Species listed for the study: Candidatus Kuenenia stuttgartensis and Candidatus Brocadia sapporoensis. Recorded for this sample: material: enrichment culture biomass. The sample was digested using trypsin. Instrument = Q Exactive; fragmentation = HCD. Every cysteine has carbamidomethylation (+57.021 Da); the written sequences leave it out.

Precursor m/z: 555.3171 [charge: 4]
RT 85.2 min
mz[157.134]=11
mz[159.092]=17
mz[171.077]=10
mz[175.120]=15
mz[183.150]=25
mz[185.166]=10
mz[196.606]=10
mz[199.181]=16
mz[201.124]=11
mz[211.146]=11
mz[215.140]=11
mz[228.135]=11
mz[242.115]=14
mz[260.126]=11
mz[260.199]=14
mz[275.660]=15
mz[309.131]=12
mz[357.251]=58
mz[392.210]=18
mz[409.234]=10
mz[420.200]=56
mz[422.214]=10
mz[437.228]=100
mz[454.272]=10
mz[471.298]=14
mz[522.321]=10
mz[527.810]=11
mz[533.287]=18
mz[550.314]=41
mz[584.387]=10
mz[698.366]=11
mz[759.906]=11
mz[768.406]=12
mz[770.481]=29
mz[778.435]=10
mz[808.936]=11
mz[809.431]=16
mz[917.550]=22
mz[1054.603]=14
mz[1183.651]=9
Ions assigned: [(260.199, "y2"), (357.251, "y3"), (471.298, "y4"), (584.387, "y5"), (770.481, "y7"), (917.550, "y8"), (1054.603, "y9"), (527.810, "y9^2+"), (1183.651, "y10"), (778.435, "y14^2+"), (437.228, "b4"), (550.314, "b5"), (275.660, "b5^2+"), (768.406, "b14^2+"), (454.272, "y4-NH3"), (420.200, "b4-NH3"), (533.287, "b5-NH3"), (808.936, "b15-H2O^2+"), (809.431, "b15-NH3^2+"), (409.234, "a4"), (522.321, "a5"), (183.150, "int. PL-CO"), (211.146, "int. PL"), (215.140, "int. IT"), (228.135, "int. LN"), (242.115, "int. TSA-H2O"), (260.126, "int. TSA"), (309.131, "int. GNH"), (422.214, "int. GNHI")]
Leading candidate: KGNHIITSAIEHFSVLNPLK
Estimated confidence: confident, 99%
Modified residues: none
Chemical formula: C101H164N28O28
Calculated monoisotopic mass: 2217.2270 Da
Precursor mass error: +5.5 ppm
Explained intensity: 81%
Observed mass: 2217.239 Da
Order taken from the database: K1-H4, T7-I10, L19-K20